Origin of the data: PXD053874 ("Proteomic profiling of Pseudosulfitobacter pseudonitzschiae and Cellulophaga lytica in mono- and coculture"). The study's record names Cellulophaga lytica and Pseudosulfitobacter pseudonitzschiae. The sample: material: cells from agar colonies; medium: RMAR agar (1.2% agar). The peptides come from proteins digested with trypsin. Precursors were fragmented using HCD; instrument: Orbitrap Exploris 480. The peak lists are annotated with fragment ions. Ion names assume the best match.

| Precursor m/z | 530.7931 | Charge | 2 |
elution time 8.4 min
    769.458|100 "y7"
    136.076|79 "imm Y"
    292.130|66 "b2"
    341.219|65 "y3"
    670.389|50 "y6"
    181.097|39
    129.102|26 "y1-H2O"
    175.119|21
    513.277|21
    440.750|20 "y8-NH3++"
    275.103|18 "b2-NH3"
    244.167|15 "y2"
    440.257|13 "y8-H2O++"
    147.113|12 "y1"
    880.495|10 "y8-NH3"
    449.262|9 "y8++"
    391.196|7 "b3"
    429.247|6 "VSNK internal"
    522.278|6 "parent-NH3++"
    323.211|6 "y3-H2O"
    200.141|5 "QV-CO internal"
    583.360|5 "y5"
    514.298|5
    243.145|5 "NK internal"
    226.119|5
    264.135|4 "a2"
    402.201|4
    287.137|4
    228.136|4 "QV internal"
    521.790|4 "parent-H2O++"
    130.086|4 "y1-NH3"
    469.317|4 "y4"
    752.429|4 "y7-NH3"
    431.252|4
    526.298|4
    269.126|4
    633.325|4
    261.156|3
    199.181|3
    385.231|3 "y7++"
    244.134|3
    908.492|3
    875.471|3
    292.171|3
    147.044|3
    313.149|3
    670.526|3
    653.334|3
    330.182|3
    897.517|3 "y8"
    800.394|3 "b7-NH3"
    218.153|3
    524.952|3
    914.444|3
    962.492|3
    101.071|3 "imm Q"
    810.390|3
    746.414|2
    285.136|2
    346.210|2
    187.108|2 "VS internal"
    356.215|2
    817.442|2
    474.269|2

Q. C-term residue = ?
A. Lysine, K.

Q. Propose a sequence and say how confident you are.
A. {"YQVSNKPPK": "99%"}